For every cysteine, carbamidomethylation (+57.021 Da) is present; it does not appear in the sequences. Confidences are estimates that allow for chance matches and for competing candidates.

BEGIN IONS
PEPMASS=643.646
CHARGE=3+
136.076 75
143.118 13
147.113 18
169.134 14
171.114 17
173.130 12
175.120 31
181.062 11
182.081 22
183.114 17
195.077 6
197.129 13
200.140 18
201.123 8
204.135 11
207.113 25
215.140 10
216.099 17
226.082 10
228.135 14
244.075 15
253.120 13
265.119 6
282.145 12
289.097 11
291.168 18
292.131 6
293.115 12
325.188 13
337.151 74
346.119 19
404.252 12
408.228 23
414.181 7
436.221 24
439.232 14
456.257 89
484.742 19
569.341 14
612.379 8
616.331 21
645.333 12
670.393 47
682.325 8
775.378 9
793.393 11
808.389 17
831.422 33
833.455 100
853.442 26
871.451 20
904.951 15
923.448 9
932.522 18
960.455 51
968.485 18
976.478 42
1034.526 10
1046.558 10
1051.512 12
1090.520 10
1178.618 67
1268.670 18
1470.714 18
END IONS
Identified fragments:
ion	m/z
y1 +K	147.11
y7	808.39
y9 +PA	976.48
y10 +N	1090.52
b2 +SQ	216.10
Likeliest peptide: SQPTTPVQNPAEQAEGFK
Estimated confidence: probable
Mods: none
Calculated monoisotopic mass: 1927.9276 Da
Share of listed intensity explained: 7%
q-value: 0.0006
Protein's organism: Sordaria macrospora
Precursor neutral mass: 1927.916 Da

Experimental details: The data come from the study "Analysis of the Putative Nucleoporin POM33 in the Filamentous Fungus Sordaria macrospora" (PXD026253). The sample originates from Sordaria macrospora. Recorded for this sample: material: mycelium; medium: biomalt maize medium (BMM), liquid; time: 3 days growth; extract: anti-TagRFP-T pulldown, in-gel tryptic digest. Proteins were digested with trypsin. Instrument used: Q Exactive HF. These are deconvoluted peaks, so an ion of higher charge, the precursor included, can appear at its 1+ m/z.